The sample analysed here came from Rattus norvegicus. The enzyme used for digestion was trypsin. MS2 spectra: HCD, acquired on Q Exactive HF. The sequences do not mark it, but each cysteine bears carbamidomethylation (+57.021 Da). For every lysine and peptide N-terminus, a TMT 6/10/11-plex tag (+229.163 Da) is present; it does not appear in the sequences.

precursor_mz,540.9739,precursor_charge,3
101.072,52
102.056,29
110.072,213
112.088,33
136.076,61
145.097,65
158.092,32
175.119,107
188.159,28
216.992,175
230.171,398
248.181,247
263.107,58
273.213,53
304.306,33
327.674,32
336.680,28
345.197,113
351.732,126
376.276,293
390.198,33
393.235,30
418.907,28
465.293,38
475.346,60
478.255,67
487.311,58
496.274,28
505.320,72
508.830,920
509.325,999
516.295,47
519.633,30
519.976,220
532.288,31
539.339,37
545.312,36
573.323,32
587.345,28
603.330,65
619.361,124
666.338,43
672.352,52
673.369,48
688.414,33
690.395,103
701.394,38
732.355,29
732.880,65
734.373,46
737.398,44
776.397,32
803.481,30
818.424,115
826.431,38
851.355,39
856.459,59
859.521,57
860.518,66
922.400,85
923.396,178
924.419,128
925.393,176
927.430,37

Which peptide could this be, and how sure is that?
ASQSSQLANEK (0.99)

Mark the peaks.
101.072 imm Q; 102.056 imm E; 230.171 intact tag; 273.213 a1; 376.276 y1; 393.235 y5-H2O++; 487.311 y2-H2O; 505.320 y2; 516.295 b3; 603.330 b4; 619.361 y3; 672.352 b5-H2O; 673.369 y4-NH3; 690.395 y4; 803.481 y5; 818.424 b6

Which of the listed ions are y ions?
y1, y2, y3, y4 and y5.

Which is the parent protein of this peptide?
Rho-associated protein kinase 1 (Rock1, Q63644), residues 529 to 539.

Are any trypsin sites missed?
No missed sites.